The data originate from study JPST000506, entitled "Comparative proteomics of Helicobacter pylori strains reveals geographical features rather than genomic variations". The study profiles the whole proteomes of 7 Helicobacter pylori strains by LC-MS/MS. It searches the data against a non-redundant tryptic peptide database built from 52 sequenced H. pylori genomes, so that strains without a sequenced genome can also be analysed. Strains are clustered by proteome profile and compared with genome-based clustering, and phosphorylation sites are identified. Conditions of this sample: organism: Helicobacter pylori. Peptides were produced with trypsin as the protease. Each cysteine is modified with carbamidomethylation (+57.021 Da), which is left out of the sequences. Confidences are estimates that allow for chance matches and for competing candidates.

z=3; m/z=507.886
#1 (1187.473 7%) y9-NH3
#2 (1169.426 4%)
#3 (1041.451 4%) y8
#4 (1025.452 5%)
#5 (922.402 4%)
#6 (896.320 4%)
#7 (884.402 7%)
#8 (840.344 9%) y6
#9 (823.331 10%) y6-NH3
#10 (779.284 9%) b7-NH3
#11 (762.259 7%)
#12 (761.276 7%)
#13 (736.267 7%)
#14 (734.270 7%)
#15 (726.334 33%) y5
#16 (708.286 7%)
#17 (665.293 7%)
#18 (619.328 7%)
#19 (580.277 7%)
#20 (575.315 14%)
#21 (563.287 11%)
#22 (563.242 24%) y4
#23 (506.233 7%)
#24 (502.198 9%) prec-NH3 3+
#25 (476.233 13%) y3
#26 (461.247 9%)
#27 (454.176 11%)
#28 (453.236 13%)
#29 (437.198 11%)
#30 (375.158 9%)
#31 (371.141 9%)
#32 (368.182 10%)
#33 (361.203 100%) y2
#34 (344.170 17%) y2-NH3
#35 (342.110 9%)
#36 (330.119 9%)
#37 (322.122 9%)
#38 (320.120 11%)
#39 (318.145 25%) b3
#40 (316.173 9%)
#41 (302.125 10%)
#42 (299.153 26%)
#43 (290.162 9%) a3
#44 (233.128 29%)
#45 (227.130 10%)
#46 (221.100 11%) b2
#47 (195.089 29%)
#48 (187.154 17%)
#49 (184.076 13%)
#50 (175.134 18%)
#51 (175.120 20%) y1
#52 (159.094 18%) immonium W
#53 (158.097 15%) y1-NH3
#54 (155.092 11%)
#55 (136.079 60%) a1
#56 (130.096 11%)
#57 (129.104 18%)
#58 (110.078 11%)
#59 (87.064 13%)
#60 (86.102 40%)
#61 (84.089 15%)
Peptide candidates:
- YGPYNSNYSDWR	0.99
Modified residues: none
Elemental formula: C69H88N18O22
Theoretical neutral mass: 1520.6321 Da
Matched intensity: 44%
Cleavages seen: 9 of 11
Neutral mass: 1520.636 Da